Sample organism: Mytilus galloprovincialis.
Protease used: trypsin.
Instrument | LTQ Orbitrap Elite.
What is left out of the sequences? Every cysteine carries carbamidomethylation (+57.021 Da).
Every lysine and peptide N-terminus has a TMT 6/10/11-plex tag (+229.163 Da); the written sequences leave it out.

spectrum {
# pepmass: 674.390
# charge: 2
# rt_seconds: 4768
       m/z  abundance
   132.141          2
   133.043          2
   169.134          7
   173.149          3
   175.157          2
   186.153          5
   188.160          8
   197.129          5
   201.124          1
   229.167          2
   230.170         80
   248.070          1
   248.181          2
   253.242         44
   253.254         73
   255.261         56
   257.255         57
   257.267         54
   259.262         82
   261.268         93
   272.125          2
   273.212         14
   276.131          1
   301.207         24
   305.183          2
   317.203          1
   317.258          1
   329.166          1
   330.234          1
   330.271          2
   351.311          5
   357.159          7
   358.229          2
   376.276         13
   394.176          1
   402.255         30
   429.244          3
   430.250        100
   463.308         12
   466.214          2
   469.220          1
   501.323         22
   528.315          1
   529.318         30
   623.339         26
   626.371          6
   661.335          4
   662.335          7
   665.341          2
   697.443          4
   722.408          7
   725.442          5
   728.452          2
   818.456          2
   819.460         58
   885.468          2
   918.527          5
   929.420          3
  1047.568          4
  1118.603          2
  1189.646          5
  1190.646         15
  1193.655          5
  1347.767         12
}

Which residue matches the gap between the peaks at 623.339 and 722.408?
The separation is 99.069, consistent with valine (V) at residue mass 99.068.

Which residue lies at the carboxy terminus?
Lysine, i.e. K.

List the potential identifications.
AEVPVCSK
Probability correct: 0.99
Not ruled out: n/a

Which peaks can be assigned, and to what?
m/z 133.043: imm C(cam)
m/z 230.170: whole tag
m/z 273.212: a1
m/z 301.207: b1
m/z 357.159: internal PVC
m/z 376.276: y1
m/z 402.255: a2
m/z 430.250: b2
m/z 463.308: y2
m/z 501.323: a3
m/z 529.318: b3
m/z 623.339: y3
m/z 626.371: b4
m/z 697.443: a5
m/z 722.408: y4
m/z 725.442: b5
m/z 819.460: y5
m/z 885.468: b6
m/z 918.527: y6
m/z 1047.568: y7
m/z 1347.767: precursor